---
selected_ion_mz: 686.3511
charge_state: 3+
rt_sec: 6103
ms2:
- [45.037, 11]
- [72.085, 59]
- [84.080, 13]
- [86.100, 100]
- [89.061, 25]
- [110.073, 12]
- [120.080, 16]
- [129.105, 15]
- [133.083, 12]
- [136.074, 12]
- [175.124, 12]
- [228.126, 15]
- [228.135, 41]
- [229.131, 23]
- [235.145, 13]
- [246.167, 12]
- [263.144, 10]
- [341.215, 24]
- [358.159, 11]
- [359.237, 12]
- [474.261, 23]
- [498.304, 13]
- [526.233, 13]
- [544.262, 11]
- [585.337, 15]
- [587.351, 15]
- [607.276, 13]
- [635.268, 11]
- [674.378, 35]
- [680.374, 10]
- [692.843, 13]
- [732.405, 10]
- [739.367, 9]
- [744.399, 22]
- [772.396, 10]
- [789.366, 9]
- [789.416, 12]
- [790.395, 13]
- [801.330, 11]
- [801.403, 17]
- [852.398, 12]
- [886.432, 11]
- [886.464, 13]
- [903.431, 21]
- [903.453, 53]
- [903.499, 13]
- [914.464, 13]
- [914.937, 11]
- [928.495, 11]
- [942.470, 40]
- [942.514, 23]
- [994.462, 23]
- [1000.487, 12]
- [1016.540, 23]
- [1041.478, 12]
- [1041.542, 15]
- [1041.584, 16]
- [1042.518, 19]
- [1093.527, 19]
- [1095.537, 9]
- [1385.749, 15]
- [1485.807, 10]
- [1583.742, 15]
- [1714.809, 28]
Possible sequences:
1) KGNVVSLEDVLNDSIDLAR	99%
Modified residues: none
Molecular formula: C87H149N25O32
Error: -23.6 ppm
Backbone bonds with an ion: 11 of 18
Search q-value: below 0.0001
Neutral mass: 2056.031 Da
Stretches of unproven order: K1-V5, L7-D9, L17-A18
Annotated peaks: {"903.453": "y8", "942.470": "b9", "674.378": "y6", "1016.540": "y9", "229.131": "y2-NH3", "474.261": "y4", "587.351": "y5", "585.337": "b6", "1041.542": "b10", "84.080": "imm. K-NH3", "498.304": "b5", "175.124": "y1", "789.416": "y7", "359.237": "y3", "358.159": "LED internal", "886.432": "y8-NH3", "772.396": "y7-NH3", "680.374": "precursor-H2O^3"}

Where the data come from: Experimental condition: organism: Lactobacillus reuteri; strain: ATCC 23272; material: cell pellet; time: 60 h growth; medium: MRS broth, anaerobic. The digest was prepared with trypsin. Acquired on TripleTOF 5600.